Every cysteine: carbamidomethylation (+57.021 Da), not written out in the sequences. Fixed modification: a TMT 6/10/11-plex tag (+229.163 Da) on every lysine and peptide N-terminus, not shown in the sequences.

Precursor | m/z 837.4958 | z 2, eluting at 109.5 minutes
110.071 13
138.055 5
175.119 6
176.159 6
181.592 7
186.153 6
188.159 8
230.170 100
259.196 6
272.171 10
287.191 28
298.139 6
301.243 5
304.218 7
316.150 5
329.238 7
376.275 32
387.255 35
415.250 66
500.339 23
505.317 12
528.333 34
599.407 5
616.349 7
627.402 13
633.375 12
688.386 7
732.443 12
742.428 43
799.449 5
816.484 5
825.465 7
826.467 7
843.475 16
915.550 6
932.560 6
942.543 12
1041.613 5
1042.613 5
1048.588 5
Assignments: 376.275 -> y1 +K, 505.317 -> y2 +E, 633.375 -> y3 +Q, 732.443 -> y4 +V, 932.560 -> y6 +TV, 287.191 -> b1 +G, 415.250 -> b2 +Q, 528.333 -> b3 +I, 627.402 -> b4 +V, 742.428 -> b5 +D, 843.475 -> b6 +T, 942.543 -> b7 +V, 1041.613 -> b8 +V, 616.349 -> y3-NH3, 825.465 -> b6-H2O, 259.196 -> a1, 387.255 -> a2, 500.339 -> a3, 599.407 -> a4, 298.139 -> int. VDT-H2O, 316.150 -> int. VDT, 230.170 -> cleaved tag, 826.467 -> b6-H2O isotope, 1042.613 -> b8 isotope
Ranking:
1. GQIVDTVVQEK	very high
PTMs: only the fixed ones; Molecular formula: C68[13C]8H130N16[15N]2O23; Monoisotopic mass: 1672.9765 Da; Intensity explained: 82%; Cleavages seen: 10 of 10; Stretches of unproven order: none

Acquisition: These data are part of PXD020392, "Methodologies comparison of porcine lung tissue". The sample material stems from Sus scrofa domesticus. Experimental condition: material: lung tissue; tmt mix: control and hydrogen sulfide inhalation lung samples; fraction: fraction 4. The peptides result from digestion with trypsin. Instrument: Orbitrap Fusion Lumos, HCD.